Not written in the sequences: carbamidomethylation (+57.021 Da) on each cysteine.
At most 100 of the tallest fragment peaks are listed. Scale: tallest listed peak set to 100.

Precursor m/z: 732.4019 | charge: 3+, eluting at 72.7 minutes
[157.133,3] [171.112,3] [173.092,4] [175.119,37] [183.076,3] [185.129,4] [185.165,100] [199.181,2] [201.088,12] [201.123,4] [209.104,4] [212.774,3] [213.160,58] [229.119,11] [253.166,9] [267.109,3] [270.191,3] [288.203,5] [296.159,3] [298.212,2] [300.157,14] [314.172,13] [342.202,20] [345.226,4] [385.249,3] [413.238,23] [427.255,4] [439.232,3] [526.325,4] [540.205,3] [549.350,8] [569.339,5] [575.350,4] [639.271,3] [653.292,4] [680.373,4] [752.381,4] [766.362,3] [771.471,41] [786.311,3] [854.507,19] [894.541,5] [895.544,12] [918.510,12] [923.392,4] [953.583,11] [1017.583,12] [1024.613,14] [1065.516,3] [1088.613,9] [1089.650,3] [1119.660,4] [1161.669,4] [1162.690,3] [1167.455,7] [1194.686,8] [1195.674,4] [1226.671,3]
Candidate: IVEAILSDEHAVM[Oxidation]PVSTVLR
Posterior probability: 0.90
Modified residues: oxidation on M13; Elemental formula: C96H163N25O31S; Calculated monoisotopic mass: 2194.1668 Da; Error: +7.8 ppm; Bond coverage: 11 of 19; Neutral mass: 2194.184 Da; Residues whose order the peaks leave open: I1-V2, L6-H10, P14-V15, S16-V18
Peak assignments:
internal AI-CO	157.133
internal AV	171.112
internal EA-CO	173.092
y1	175.119
internal EA-H2O	183.076
internal AI	185.129
a2	185.165
internal EA	201.088
internal LS	201.123
internal HA	209.104
b2	213.160
internal VE	229.119
internal EH	267.109
y2-H2O	270.191
y2	288.203
internal EAI-H2O	296.159
internal AIL	298.212
internal VEA	300.157
internal EAI	314.172
b3	342.202
b4	413.238
internal EAIL	427.255
b5	526.325
y5	575.350
b14-H2O++	752.381
y7	771.471
y8-CH4SO	854.507
y8	918.510
y9-CH4SO	953.583
y9	1017.583
y10-CH4SO	1024.613
y10	1088.613
y11-CH4SO	1161.669

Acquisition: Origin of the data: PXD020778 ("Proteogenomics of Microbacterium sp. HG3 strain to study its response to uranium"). organism=Microbacterium sp. Recorded for this sample: strain: HG3. Enzyme: trypsin. Source instrument: Q Exactive HF.